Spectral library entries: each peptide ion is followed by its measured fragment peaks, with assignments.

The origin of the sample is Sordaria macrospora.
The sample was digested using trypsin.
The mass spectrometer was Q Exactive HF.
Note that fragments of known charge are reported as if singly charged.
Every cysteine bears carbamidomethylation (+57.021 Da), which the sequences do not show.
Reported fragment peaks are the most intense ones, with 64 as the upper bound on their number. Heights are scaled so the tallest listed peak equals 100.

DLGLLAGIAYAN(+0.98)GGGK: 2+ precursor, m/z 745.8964
[120.081,8]  [129.103,7][y1-H2O]  [136.076,15][Y immonium]  [143.118,7][internal-LG-CO]  [147.113,5][y1]  [159.092,3]
[171.113,6][internal-LG]  [175.120,6]  [185.129,4][internal-LA]  [187.144,4]  [197.129,3]  [199.180,4][internal-LL-CO]
[201.124,25][a2]  [204.134,5][y2]  [227.176,4][internal-LL]  [229.118,31][b2]  [230.118,3]  [239.175,4]
[242.150,8][internal-LAG]  [261.156,8][y3]  [284.197,17][internal-LGL]  [286.140,100][b3]  [300.155,4]  [313.189,4][internal-AGIA]
[318.177,48][y4]  [327.239,4]  [336.118,4]  [353.218,3]  [354.202,6]  [355.237,6][internal-GLLA]
[357.177,4]  [371.229,20][a4]  [399.224,40][b4]  [401.215,4]  [415.190,4]  [425.233,5]
[433.204,59][y5]  [442.270,4]  [452.251,3]  [467.287,4]  [470.261,10]  [484.314,6][a5]
[486.230,5]  [488.246,7]  [504.241,35][y6]  [512.308,8][b5]  [527.283,4]  [538.322,3]
[583.346,6][b6]  [635.313,6]  [640.367,5][b7]  [667.305,28][y7]  [720.328,3]  [738.342,41][y8]
[758.459,4]  [798.375,3]  [799.377,5]  [851.423,9][y9]  [873.467,3]  [890.434,5]
[908.447,53][y10]  [961.467,4]  [979.486,52][y11]  [1092.570,29][y12]
Posterior probability: 0.99

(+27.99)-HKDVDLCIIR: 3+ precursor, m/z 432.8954
[101.071,8]  [102.056,10]  [110.072,61][H immonium]  [120.081,42]  [129.103,44]  [130.086,7]
[133.043,21][C(cam) immonium]  [136.076,26]  [143.118,7]  [147.113,13]  [157.134,17]  [158.092,9][y1-NH3]
[165.078,9]  [166.062,22][b1]  [171.113,8]  [173.129,7]  [175.119,72][y1]  [183.113,7]
[183.150,10]  [185.165,24]  [187.108,7]  [197.129,23]  [199.181,10]  [201.124,18]
[211.144,8]  [215.139,15]  [235.118,8]  [240.633,8]  [244.166,9]  [246.127,15][internal-LC-CO]
[249.159,9]  [271.177,11][y2-NH3]  [274.122,13][internal-LC]  [276.147,10][b2-H2O]  [280.105,13]  [288.203,45][y2]
[303.145,10]  [312.179,7]  [320.162,8]  [345.684,7]  [400.196,14]  [401.288,79][y3]
[409.181,12][b3]  [425.262,7]  [446.214,9]  [459.253,10]  [464.227,14]  [508.253,17][b4]
[544.294,9][y4-NH3]  [561.319,100][y4]  [577.271,23]  [595.284,16][a5]  [605.267,21][b5-H2O]  [623.279,41][b5]
[651.397,9]  [652.305,7]  [674.404,22][y5]  [679.379,7]  [691.344,19]  [708.369,14][a6]
[736.365,12][b6]  [783.304,9]  [785.296,8]  [901.459,25]
Posterior probability: 0.90

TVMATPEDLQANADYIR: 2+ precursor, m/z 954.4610
[159.092,2]  [173.093,2][internal-AT]  [173.129,14][a2]  [175.091,2][internal-MA-CO]  [175.119,4][y1]  [199.108,2][internal-TP]
[201.124,18][b2]  [203.085,5][internal-MA]  [227.103,2][internal-PE]  [231.117,1][internal-VM]  [238.119,1]  [256.129,1]
[257.154,1]  [284.161,2]  [286.122,5][internal-MAT-H2O]  [287.146,3]  [288.203,2][y2]  [302.156,1][internal-VMA]
[304.133,6][internal-MAT]  [314.154,2][b3-H2O]  [332.164,11][b3]  [342.131,6][internal-PED]  [355.198,3]  [358.177,1]
[369.159,3]  [373.209,1]  [375.207,1][a4]  [385.190,3][b4-H2O]  [387.172,5]  [403.202,6][b4]
[427.220,1]  [441.214,2]  [443.173,1]  [451.267,11][y3]  [455.214,2][internal-PEDL]  [458.244,1]
[459.228,2]  [468.228,4]  [476.255,2][a5]  [486.239,5][b5-H2O]  [504.251,3][b5]  [566.296,3][y4]
[583.275,3][internal-PEDLQ]  [637.330,4][y5]  [654.312,1][y11²⁺]  [751.375,6][y6]  [822.412,13][y7]  [933.445,2][y8-NH3]
[950.470,11][y8]  [1063.555,12][y9]  [1160.559,1]  [1178.581,9][y10]  [1307.624,5][y11]  [1386.660,3][y12-H2O]
[1404.678,100][y12]  [1461.695,3]  [1487.717,4][y13-H2O]  [1505.726,16][y13]  [1507.717,2]  [1558.749,5][y14-H2O]
[1576.760,8][y14]  [1689.788,2][y15-H2O]  [1707.809,4][y15]  [1889.915,2]
Posterior probability: 0.99

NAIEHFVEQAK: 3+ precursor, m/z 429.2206
[99.056,11]  [102.055,9][E immonium]  [110.072,55][H immonium]  [113.071,10]  [120.081,59][F immonium]  [124.040,12]
[129.103,44][y1-H2O]  [130.087,20][y1-NH3]  [131.082,12]  [136.076,22]  [141.066,22]  [143.118,19]
[147.113,37][y1]  [149.045,12]  [157.134,32]  [158.093,50][a2]  [169.061,16][b2-NH3]  [175.119,31]
[185.130,12]  [185.165,23]  [186.088,16][b2]  [195.113,11]  [199.181,52]  [201.123,11][y2-NH3]
[215.139,9]  [218.150,27][y2]  [219.150,12]  [221.104,16]  [227.176,29]  [237.124,34]
[249.098,40]  [254.150,11]  [256.142,13]  [265.117,11]  [267.109,31]  [273.134,16]
[301.129,26]  [328.707,11]  [329.179,13][y3-NH3]  [341.019,11]  [346.208,13][y3]  [359.028,100]
[369.225,22]  [396.165,13][internal-EHF-H2O]  [414.175,10][internal-EHF]  [416.262,22]  [452.226,38]  [457.240,26][y4-H2O]
[475.250,47][y4]  [531.220,11]  [532.290,29]  [533.210,19]  [550.790,9][y9²⁺]  [551.222,12]
[574.320,36][y5]  [586.312,12][y10²⁺]  [602.343,28]  [622.331,41]  [631.357,83]  [699.395,48]
[721.391,57][y6]  [858.451,74][y7]  [969.481,68][y8-H2O]  [987.492,32][y8]
Posterior probability: 0.99